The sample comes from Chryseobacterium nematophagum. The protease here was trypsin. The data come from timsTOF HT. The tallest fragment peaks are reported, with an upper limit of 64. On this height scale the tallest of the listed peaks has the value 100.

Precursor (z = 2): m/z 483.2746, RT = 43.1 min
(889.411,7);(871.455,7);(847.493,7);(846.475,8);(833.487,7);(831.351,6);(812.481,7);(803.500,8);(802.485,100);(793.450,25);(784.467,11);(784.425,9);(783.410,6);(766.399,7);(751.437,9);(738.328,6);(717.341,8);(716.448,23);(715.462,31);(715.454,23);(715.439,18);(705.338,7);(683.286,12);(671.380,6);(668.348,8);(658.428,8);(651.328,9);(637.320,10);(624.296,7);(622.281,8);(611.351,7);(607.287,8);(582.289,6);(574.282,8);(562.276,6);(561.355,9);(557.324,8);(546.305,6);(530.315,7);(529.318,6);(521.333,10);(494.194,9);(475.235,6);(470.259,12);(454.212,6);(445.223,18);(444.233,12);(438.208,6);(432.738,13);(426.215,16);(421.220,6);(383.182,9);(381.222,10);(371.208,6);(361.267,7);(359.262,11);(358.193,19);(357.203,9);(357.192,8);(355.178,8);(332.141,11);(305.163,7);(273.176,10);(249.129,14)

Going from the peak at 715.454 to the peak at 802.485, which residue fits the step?
A gap of 87.031 fits serine (S), residue mass 87.032.

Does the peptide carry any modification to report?
No modification to report.

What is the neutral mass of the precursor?
964.535 Da, obtained as 2 × (m/z − 1.00728).

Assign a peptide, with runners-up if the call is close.
YSGWILVK (confident)

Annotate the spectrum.
int(GWI) = 357.192; y3 = 359.262; b4 = 494.194; b5 = 607.287; y5 = 658.428; y6 = 715.454; y7-H2O = 784.467; y7 = 802.485

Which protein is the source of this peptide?
L-type lectin-like domain-containing protein (D1631_02100, A0A3M7TBH6), residues 742 to 749 (other genes whose proteins hold it: 3).

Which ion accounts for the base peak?
That peak, m/z 802.485, is y7: the last 7 residues (SGWILVK), charge 1+.

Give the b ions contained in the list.
b4 and b5.

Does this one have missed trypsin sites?
No missed cleavages.